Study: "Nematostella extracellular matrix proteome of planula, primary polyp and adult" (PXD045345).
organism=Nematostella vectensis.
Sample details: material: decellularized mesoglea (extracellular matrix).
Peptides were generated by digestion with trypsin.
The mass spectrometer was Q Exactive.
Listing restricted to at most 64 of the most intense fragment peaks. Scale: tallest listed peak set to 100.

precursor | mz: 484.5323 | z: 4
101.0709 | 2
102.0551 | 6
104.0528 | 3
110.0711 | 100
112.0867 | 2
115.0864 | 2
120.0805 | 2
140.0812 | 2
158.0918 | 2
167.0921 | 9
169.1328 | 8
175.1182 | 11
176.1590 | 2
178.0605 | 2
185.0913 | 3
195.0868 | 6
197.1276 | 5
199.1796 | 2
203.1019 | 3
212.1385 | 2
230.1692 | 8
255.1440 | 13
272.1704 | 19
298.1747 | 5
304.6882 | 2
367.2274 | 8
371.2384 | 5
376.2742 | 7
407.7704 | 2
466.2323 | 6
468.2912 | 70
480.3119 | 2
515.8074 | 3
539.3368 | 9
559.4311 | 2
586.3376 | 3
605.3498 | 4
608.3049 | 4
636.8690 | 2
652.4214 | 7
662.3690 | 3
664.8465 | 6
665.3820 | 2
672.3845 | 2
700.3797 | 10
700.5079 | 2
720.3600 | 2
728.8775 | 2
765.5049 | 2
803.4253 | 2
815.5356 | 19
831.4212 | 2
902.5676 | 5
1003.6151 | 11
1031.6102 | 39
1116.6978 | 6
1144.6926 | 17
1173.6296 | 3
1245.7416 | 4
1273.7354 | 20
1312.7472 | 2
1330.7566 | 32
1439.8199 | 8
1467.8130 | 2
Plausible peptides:
1. (tmt)-K(tmt)IDSELEGHPVPR (confidence 0.99)
Mods: a TMT 6/10/11-plex tag on the N-terminus and a TMT 6/10/11-plex tag on K1; Chemical formula: C80[13C]8H145N21[15N]2O25; Calculated monoisotopic mass: 1934.0991 Da; Mass error: +0.5 ppm; Cleavages seen: 11 of 12; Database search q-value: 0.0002; Stretches of unproven order: K1-I2
Fragment matches: 102.0551 [immonium E]; 110.0711 [immonium H]; 112.0867 [immonium R-NH3]; 158.0918 [y1-NH3]; 167.0921 [int(GH-CO)]; 169.1328 [int(PV-CO)]; 175.1182 [y1]; 195.0868 [int(GH)]; 197.1276 [int(PV)]; 230.1692 [intact tag]; 255.1440 [y2-NH3]; 272.1704 [y2]; 371.2384 [y3]; 468.2912 [y4]; 559.4311 [a1]; 605.3498 [y5]; 662.3690 [y6]; 700.5079 [b2]; 815.5356 [b3]; 902.5676 [b4]; 1003.6151 [a5]; 1031.6102 [b5]; 1116.6978 [a6]; 1144.6926 [b6]; 1245.7416 [a7]; 1273.7354 [b7]; 1312.7472 [b8-H2O]; 1330.7566 [b8]; 1439.8199 [a9]; 1467.8130 [b9]